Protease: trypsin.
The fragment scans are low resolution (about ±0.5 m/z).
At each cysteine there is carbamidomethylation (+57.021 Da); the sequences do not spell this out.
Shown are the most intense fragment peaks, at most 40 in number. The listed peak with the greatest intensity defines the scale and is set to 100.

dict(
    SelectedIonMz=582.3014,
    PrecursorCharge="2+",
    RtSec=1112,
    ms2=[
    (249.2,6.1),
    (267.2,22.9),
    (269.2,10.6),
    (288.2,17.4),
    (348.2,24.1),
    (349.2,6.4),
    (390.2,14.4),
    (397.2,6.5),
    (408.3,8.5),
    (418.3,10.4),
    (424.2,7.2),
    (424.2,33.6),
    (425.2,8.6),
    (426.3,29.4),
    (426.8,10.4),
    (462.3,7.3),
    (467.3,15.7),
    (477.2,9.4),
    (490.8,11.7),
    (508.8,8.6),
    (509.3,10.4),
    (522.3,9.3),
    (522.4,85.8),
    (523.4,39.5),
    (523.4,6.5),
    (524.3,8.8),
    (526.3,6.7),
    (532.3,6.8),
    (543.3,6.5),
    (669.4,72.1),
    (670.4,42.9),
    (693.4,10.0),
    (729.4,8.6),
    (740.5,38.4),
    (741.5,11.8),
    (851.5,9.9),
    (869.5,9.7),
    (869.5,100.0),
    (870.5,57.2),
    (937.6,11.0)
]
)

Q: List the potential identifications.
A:
#1 FFEAFPHLR - firm

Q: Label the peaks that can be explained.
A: y2 (288.2) | y4 (522.4) | y5 (669.4) | y6 (740.5) | y7 (869.5) | y8^2+ (508.8) | b3 (424.2) | y3-NH3 (408.3) | y7-H2O (851.5) | y7-H2O^2+ (426.3) | b4-H2O (477.2) | a2 (267.2) | a4 (467.3) | y4 M+1 (523.4) | y6 M+1 (741.5) | y7 M+1 (870.5)

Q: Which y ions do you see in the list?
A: y2, y4, y5, y6, y7 and y8.

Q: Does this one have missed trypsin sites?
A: Missed cleavages: none.

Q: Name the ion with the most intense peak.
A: The ion y7 accounts for m/z 869.5: the last 7 residues (EAFPHLR), charge 1+.